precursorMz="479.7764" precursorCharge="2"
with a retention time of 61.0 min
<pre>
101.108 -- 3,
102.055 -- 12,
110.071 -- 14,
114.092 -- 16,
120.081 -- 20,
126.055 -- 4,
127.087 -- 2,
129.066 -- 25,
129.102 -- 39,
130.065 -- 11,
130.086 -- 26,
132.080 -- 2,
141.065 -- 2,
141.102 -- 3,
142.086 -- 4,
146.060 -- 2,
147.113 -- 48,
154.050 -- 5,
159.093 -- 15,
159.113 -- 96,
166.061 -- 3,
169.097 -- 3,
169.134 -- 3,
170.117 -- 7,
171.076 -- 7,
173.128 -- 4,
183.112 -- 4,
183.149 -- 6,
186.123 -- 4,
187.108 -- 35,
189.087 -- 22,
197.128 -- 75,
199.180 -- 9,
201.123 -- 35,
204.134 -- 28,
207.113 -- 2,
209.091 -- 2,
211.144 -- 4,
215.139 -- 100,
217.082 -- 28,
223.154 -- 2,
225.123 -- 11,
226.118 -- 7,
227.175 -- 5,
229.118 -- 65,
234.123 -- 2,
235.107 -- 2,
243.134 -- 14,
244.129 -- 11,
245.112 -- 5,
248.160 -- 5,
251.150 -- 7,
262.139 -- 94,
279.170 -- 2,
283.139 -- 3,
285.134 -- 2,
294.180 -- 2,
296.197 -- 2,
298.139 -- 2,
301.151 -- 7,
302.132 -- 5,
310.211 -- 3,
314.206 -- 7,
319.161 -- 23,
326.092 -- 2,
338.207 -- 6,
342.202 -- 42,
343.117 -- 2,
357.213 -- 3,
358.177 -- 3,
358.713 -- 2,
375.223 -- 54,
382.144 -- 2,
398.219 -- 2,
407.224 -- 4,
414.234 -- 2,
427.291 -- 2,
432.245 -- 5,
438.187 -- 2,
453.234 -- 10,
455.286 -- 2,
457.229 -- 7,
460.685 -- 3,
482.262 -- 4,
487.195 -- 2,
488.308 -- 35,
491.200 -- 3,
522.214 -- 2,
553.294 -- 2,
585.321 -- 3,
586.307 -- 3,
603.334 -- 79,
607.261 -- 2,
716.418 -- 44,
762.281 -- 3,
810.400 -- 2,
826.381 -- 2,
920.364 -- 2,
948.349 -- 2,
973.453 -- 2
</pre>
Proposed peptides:
#1 EIIDIIDK (prob. 99%)
Modified residues: none
Elemental formula: C43H75N9O15
Monoisotopic mass: 957.5383 Da
Precursor mass error: -0.0 ppm
Neutral mass: 957.538 Da
Peak annotations: 147.113 is y1 +K, 262.139 is y2 +D, 375.223 is y3 +I, 488.308 is y4 +I, 603.334 is y5 +D, 716.418 is y6 +I, 358.713 is y6^2+, 243.134 is b2 +EI, 129.102 is y1-H2O, 130.086 is y1-NH3, 244.129 is y2-H2O, 245.112 is y2-NH3, 357.213 is y3-H2O, 585.321 is y5-H2O, 586.307 is y5-NH3, 225.123 is b2-H2O, 338.207 is b3-H2O, 453.234 is b4-H2O, 102.055 is a1, 215.139 is a2, 199.180 is int(II-CO), 201.123 is int(ID-CO), 227.175 is int(II), 229.118 is int(ID), 342.202 is int(IID), 455.286 is int(IIDI), 457.229 is int(DIID), 101.108 is imm(K)

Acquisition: This one is from Drosophila melanogaster. enzyme=trypsin. Spectra were recorded on Q Exactive using HCD fragmentation.